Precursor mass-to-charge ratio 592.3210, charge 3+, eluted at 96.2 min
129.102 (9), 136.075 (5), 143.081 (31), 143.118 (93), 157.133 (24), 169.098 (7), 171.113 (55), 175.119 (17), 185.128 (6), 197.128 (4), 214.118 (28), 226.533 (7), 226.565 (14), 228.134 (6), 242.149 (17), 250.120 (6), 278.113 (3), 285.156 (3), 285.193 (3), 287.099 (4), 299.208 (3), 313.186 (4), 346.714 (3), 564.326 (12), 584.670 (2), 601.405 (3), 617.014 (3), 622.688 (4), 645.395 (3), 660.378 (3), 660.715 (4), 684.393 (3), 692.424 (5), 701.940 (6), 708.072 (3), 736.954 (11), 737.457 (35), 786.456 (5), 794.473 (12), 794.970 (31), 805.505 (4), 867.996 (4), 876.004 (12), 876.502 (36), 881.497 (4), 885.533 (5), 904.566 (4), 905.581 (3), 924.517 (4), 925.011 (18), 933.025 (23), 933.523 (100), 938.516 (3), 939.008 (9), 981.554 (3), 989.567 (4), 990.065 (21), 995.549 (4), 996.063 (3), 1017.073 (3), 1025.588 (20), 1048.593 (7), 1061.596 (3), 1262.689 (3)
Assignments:
- y1 +R, 175.119
- y5, 601.405
- y7 +FH, 885.533
- y8 +Y, 1048.593
- y10 +DV, 1262.689
- b2 +IG, 171.113
- b3 +N, 285.156
- a2, 143.118
- int(GND), 287.099
- immonium Y, 136.075
Proposed peptides: {"IGNDLDVYFHVLLTR": "99%"}
Modifications: none
Molecular formula: C82H127N21O23
Theoretical neutral mass: 1773.9414 Da
Mass error: -0.1 ppm
Intensity explained: 24%
Protein's organism: Fervidobacterium pennivorans
Precursor neutral mass: 1773.941 Da
Residues whose order the peaks leave open: I1-G2, D4-L5, D6-V7, F9-H10, V11-T14

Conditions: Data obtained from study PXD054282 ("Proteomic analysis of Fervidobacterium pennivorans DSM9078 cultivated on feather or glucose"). The sample was taken from Fervidobacterium pennivorans DSM 9078. Digestion was done with trypsin. The peptides were measured on Orbitrap Exploris 480.